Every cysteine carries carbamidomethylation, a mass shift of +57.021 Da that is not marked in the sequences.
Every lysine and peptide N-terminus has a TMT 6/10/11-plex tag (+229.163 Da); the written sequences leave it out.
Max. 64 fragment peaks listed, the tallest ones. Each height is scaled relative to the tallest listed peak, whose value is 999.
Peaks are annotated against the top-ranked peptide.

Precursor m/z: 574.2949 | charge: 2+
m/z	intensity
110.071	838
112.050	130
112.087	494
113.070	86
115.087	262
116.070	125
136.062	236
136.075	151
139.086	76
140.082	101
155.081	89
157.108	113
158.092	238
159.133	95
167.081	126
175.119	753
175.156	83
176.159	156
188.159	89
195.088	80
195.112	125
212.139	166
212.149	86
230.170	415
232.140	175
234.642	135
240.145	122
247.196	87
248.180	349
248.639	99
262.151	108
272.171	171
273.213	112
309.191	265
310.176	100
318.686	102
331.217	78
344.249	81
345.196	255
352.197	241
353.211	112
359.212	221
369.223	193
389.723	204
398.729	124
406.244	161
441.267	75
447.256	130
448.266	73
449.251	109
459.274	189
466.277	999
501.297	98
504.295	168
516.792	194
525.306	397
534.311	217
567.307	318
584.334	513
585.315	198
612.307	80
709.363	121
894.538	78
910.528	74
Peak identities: y(1) +R 175.119; y(2) +P 272.171; y(3) +P 369.223; y(4) +P 466.277; b(1) +D 345.196; b(2) +R 501.297; y(1)-H2O 157.108; y(1)-NH3 158.092; y(3)-NH3 352.197; y(4)-H2O 448.266; y(4)-NH3 449.251; y(6)-H3PO4++ 353.211; b(3)-H3PO4 584.334; b(5)-H3PO4++ 389.723; precursor-H3PO4++ 525.306; imm. R-NH3 112.087; cleaved tag 230.170
First choice: DRT(ph)PPPR
ID confidence: very high
PTMs: phosphorylation on T3
Monoisotopic mass: 1146.5750 Da
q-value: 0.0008

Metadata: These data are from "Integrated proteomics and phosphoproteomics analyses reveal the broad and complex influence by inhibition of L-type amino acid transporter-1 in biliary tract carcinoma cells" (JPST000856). The biological material was derived from Homo sapiens. The sample: strain: KKU-100; material: biliary tract cancer cells; extract: IMAC phosphopeptide enrichment. Enzyme used for proteolysis: trypsin. What were the spectra measured on? Q Exactive.